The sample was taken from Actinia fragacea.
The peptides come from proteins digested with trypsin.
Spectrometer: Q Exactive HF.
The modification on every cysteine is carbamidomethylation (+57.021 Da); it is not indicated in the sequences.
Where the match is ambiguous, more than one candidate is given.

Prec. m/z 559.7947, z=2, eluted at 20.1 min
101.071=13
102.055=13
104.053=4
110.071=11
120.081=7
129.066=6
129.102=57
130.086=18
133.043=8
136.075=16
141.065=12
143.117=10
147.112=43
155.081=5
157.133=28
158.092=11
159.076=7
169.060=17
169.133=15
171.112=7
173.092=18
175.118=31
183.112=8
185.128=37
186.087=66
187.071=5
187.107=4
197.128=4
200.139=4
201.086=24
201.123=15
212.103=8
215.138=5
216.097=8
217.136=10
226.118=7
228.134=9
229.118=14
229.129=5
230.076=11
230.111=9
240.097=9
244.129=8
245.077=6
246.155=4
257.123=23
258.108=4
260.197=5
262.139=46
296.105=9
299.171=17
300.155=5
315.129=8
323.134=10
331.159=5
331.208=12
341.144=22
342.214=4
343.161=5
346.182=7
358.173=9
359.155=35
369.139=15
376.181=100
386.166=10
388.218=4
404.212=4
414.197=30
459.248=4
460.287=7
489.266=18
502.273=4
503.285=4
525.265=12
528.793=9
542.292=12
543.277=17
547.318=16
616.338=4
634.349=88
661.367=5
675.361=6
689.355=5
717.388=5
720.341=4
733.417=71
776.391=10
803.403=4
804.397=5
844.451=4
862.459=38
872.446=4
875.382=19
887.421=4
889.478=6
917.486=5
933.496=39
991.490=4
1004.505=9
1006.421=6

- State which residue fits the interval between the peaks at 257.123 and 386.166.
  Gap: 129.043 | Match: glutamate (E) | Residue mass: 129.043

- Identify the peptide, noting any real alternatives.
  ANAEVSSTLAR (prob. 0.99)

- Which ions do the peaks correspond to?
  [(102.055, "imm. E"), (158.092, "a2"), (169.060, "b2-NH3"), (175.118, "y1"), (186.087, "b2"), (229.129, "a3"), (240.097, "b3-NH3"), (246.155, "y2"), (257.123, "b3"), (300.155, "int. AEV"), (315.129, "int. NAE"), (342.214, "y3-NH3"), (358.173, "a4"), (369.139, "b4-NH3"), (386.166, "b4"), (414.197, "int. NAEV"), (460.287, "y4"), (547.318, "y5"), (616.338, "y6-H2O"), (634.349, "y6"), (733.417, "y7"), (844.451, "y8-H2O"), (862.459, "y8"), (933.496, "y9")]

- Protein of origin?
  Uncharacterized protein LOC116288826 (LOC116288826, A0A6P8H7R8, Actinia tenebrosa), residues 238 to 248.

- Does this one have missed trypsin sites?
  Zero missed sites.

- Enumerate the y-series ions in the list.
  y1, y2, y4, y5, y6, y7, y8 and y9.

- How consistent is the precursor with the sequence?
  The calculated m/z equals 559.7937; accordingly, the error equals +1.9 ppm.